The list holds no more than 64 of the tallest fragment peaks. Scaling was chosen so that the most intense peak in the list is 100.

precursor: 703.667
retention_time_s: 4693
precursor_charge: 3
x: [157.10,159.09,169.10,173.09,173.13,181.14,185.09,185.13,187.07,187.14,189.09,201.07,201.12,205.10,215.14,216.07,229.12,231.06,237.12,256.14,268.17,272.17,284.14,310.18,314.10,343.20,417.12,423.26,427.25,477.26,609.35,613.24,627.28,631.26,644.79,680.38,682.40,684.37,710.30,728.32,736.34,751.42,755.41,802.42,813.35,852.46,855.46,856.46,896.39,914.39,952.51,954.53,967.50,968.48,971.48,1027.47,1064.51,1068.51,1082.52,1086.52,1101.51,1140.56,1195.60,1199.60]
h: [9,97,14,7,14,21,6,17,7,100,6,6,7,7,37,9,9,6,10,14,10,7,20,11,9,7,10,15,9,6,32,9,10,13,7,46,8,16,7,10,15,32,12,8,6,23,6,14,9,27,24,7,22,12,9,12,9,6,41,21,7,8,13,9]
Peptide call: TLGEDDPWLDDTAAWIER(+6), probability 0.99
Modified residues: a heavy SILAC label on R18 | Molecular formula: C87[13C]6H135N23O33 | Bonds covered: 14 of 17 | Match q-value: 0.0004 | Protein match: U4/U6.U5 tri-snRNP-associated protein 1 (SART1, O43290) | Protein's organism: Homo sapiens | Measured neutral mass: 2107.979 Da
Peak annotations: 159.09 (immonium W), 173.09 (TA internal), 181.14 (y1), 187.07 (GE internal), 187.14 (a2), 201.12 (LD-CO internal), 215.14 (b2), 229.12 (LD internal), 231.06 (DD internal), 256.14 (PW-CO internal), 272.17 (b3), 284.14 (PW internal), 310.18 (y2), 417.12 (GEDD internal), 423.26 (y3), 609.35 (y4), 613.24 (b6-H2O), 627.28 (PWLDD internal), 631.26 (b6), 680.38 (y5), 710.30 (b7-H2O), 728.32 (b7), 751.42 (y6), 852.46 (y7), 896.39 (b8-H2O), 914.39 (b8), 967.50 (y8), 1027.47 (b9), 1064.51 (y9-H2O), 1082.52 (y9), 1195.60 (y10)

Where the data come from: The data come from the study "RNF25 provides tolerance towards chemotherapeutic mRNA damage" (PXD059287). Source organism: Homo sapiens. Sample details: strain: HAP1; material: cells; dose: 5 µM; time: 4 hours; extract: diGly (ubiquitin remnant) peptide enrichment. Digestion: trypsin. The peptide ions were fragmented by HCD; the mass spectrometer was Q Exactive Plus.